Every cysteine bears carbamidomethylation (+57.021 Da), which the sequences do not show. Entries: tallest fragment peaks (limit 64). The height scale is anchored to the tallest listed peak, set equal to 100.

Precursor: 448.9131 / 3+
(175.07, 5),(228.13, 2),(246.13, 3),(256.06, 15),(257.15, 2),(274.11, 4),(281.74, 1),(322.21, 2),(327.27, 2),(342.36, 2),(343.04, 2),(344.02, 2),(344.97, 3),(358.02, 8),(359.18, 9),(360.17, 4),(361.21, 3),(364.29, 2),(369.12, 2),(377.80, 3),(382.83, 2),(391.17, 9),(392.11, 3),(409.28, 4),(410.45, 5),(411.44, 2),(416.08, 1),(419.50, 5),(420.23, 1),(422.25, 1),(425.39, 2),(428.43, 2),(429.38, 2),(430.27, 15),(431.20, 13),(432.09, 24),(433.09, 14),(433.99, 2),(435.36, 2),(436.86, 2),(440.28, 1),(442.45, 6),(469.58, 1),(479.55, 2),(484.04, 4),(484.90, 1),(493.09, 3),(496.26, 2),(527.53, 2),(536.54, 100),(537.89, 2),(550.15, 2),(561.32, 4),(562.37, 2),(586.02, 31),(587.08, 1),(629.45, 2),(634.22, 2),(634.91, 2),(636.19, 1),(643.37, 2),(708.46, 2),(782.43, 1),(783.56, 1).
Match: SSVPIFAFSPHR 99%
Share of listed intensity explained: 46%
Backbone bonds with an ion: 3 of 11
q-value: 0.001
Neutral mass: 1343.717 Da
Residues the ladder does not order: S1-V3, P4-A7, F8-S9, P10-R12
Peak identities:
409.28: y3
643.37: y5
536.54: y9(2+)
274.11: b3
256.06: b3-18
246.13: a3
391.17: y3-18 or y10(3+)
586.02: y10(2+) or b11(2+)

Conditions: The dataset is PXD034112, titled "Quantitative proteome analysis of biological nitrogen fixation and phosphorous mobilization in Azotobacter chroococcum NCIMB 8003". Protein cleavage by trypsin. Fragmentation: CID; instrument: Orbitrap Fusion. Expect fragment mass errors of up to 0.5 m/z.